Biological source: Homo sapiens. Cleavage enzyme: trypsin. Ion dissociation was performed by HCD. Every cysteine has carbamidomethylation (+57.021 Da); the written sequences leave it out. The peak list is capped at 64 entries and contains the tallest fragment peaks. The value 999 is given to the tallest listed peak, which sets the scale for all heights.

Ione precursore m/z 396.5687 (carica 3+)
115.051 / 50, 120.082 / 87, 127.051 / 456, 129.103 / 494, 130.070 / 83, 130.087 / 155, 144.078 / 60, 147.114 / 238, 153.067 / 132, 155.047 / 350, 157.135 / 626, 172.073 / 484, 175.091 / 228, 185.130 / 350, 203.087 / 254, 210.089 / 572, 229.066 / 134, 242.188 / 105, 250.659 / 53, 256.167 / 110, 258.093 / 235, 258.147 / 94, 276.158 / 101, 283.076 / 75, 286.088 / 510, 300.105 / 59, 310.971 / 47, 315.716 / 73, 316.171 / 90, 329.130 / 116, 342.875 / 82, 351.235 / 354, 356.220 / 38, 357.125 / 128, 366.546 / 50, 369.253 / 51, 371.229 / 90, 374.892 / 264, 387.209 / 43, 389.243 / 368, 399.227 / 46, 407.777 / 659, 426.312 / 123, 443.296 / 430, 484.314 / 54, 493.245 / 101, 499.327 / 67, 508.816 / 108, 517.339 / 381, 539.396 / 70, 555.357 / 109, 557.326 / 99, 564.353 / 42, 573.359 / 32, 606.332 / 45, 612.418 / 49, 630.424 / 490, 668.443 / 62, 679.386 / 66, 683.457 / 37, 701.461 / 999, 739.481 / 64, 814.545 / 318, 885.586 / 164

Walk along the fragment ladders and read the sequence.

At charge 3+, a precursor m/z of 396.5687 gives a neutral mass of 1186.684 Da.

Stepping through the y ions from the C-terminus, beginning from water plus a proton (19.018):
y1 147.114: +128.096 = K
y2 276.158: +129.044 = E
y3 389.243: +113.085 = L/I
y4 517.339: +128.096 = K
y5 630.424: +113.085 = L/I
y6 701.461: +71.037 = A
y7 814.545: +113.084 = L/I
y8 885.586: +71.041 = A
Spacing between the final y ion and MH+: 302.11 = an unread stretch

Reading, N- to C-terminus: [302.11 Da]ALALKLEK (unresolved stretches are given as masses). Read L as L or I.

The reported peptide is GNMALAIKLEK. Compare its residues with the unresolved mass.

302.11 Da is GNM, whose residues add up to 302.105.
Its calculated mass is 1186.674 Da, and the precursor gives 1186.684.

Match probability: 0.99
Ions assigned: 147.11 y1 | 276.16 y2 | 389.24 y3 | 517.34 y4 | 630.42 y5 | 315.72 y5++ | 701.46 y6 | 351.24 y6++ | 814.55 y7 | 407.78 y7++ | 885.59 y8 | 443.30 y8++ | 508.82 y9++ | 172.07 b2 | 129.10 y1-H2O | 130.09 y1-NH3 | 258.15 y2-H2O | 130.07 y2-NH3++ | 371.23 y3-H2O | 499.33 y4-H2O | 250.66 y4-NH3++ | 612.42 y5-H2O | 683.46 y6-H2O | 557.33 y10-NH3++ | 155.05 b2-NH3 | 286.09 b3-NH3 | 357.13 b4-NH3 | 144.08 a2 | 157.14 int(AL-CO) | 175.09 int(MA-CO) | 185.13 int(AL) | 203.09 int(MA) | 242.19 int(IK) | 256.17 int(ALA) | 316.17 int(MAL) | 369.25 int(ALAI) | 387.21 int(MALA) | 426.31 int(LAIK) | 484.31 int(IKLE)